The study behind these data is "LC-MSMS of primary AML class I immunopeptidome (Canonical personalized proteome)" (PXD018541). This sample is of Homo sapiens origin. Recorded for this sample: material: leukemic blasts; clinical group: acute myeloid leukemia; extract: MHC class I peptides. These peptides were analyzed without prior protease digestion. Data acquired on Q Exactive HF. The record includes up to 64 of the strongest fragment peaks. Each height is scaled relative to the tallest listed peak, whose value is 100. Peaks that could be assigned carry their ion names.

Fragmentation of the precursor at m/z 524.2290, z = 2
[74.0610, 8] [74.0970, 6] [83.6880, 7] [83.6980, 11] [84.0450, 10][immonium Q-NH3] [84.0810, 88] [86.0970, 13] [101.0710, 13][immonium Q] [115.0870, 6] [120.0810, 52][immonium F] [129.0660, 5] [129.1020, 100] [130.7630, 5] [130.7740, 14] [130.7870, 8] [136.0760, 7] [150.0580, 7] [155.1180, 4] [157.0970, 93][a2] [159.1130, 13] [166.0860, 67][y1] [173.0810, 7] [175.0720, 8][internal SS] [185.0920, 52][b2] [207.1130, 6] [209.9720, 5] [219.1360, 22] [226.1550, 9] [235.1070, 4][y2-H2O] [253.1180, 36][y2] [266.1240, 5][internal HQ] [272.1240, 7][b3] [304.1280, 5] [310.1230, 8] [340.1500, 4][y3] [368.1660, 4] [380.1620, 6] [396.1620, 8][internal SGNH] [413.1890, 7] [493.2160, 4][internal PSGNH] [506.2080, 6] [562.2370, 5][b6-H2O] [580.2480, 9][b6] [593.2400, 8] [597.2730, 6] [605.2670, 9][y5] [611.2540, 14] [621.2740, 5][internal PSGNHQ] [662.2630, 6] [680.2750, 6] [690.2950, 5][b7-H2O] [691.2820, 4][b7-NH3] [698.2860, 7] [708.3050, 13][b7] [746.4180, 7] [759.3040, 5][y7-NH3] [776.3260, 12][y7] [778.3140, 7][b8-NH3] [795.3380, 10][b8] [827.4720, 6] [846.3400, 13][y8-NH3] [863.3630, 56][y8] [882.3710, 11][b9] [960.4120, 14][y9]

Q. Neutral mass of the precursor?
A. Taking the proton mass 1.00728 off the m/z and then multiplying by 2 gives 1046.443 Da.

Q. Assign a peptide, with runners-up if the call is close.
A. {"SPSGNHQSSF": 0.99}

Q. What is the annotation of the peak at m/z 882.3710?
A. The annotation at m/z 882.3710 is b9, which stands for the first 9 residues (SPSGNHQSS), charge 1+.